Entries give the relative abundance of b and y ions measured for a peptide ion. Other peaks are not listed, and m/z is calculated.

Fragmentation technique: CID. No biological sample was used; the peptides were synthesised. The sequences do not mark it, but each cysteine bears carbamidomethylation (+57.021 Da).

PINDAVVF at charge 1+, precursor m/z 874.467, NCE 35
325.1870 9 b3
440.2140 39 b4
511.2511 22 b5
610.3195 85 b6
664.3301 3 y6
709.3879 100 b7

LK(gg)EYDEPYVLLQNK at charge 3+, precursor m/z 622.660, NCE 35
243.1396 6 b3++
261.1557 20 y2
308.1949 4 y5++
356.2292 9 b2
357.7291 13 y6++
382.1847 3 b5++
389.2143 38 y3
439.2607 1 y7++
446.7060 17 b6++
485.2718 16 b3
487.7871 100 y8++
495.2324 39 b7++
502.2984 99 y4
552.3084 6 y9++
576.7640 47 b8++
609.8219 2 y10++
615.3824 75 y5
626.2982 14 b9++
648.3351 6 b4
682.8403 80 b10++
691.3535 2 y11++
714.4509 54 y6
739.3823 39 b11++
755.8748 4 y12++
763.3621 16 b5
803.4116 17 b12++
860.4330 24 b13++
876.9438 2 y13++
877.5142 15 y7
892.4047 84 b6
974.5670 13 y8
989.4575 1 b7
1152.5208 15 b8
1251.5892 8 b9
1364.6732 2 b10

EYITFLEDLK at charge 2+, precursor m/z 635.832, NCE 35
260.1969 5 y2
293.1132 12 b2
375.2238 18 y3
406.1973 4 b3
433.2369 2 y7++
489.7790 47 y8++
504.2664 56 y4
507.2449 4 b4
571.3106 3 y9++
617.3505 100 y5
654.3134 3 b5
764.4189 64 y6
767.3974 4 b6
865.4666 81 y7
896.4400 3 b7
978.5506 16 y8
1011.4670 2 b8
1124.5510 1 b9

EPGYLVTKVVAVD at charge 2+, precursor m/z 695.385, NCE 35
233.1132 10 y2
304.1503 10 y3
403.2187 6 y4
447.1874 4 b4
494.2791 4 b9++
502.2871 2 y5
543.8134 12 b10++
560.2715 10 b5
579.3319 24 b11++
628.8661 100 b12++
630.3821 37 y6
630.8635 10 y12++
659.3399 20 b6
731.4298 47 y7
760.3876 6 b7
830.4982 45 y8
888.4825 2 b8
943.5823 29 y9
987.5510 8 b9
1086.6194 22 b10
1157.6565 18 b11

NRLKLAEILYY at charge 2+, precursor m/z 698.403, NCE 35
271.1513 11 b2
313.2108 2 b5++
345.1445 43 y2
348.7294 1 b6++
384.2354 12 b3
413.2507 8 b7++
458.2286 6 y3
469.7927 30 b8++
506.7893 2 y8++
512.3303 53 b4
526.3348 55 b9++
563.3314 5 y9++
571.3126 9 y4
607.8664 100 b10++
625.4144 20 b5
641.3819 3 y10++
771.3923 1 y6
825.4941 23 b7
884.4764 2 y7
938.5782 44 b8
1012.5714 2 y8
1051.6622 64 b9
1125.6554 2 y9
1214.7256 7 b10

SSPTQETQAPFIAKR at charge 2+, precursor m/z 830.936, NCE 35
374.2510 5 y3
465.7796 1 y8++
487.3351 2 y4
501.2303 1 b5
630.2729 3 b6
634.4035 3 y5
644.8541 4 y11++
695.3779 3 y12++
731.4563 38 y6
743.9042 100 y13++
787.4203 6 y14++
802.4934 25 y7
859.3792 2 b8
930.4163 22 b9
1031.5996 26 y9
1160.6422 12 y10
1287.6216 3 b12
1288.7008 5 y11
1358.6587 2 b13
1389.7485 2 y12
1486.7537 3 b14

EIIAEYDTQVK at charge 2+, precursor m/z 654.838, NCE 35
243.1339 12 b2
246.1812 18 y2
374.2398 2 y3
427.2551 4 b4
441.7138 4 y7++
475.2875 4 y4
477.2324 11 y8++
533.7744 28 y9++
556.2977 4 b5
590.3144 14 y5
719.3610 2 b6
753.3777 2 y6
834.3880 5 b7
882.4203 7 y7
935.4357 2 b8
1063.4943 16 b9
1066.5415 100 y9
1162.5626 18 b10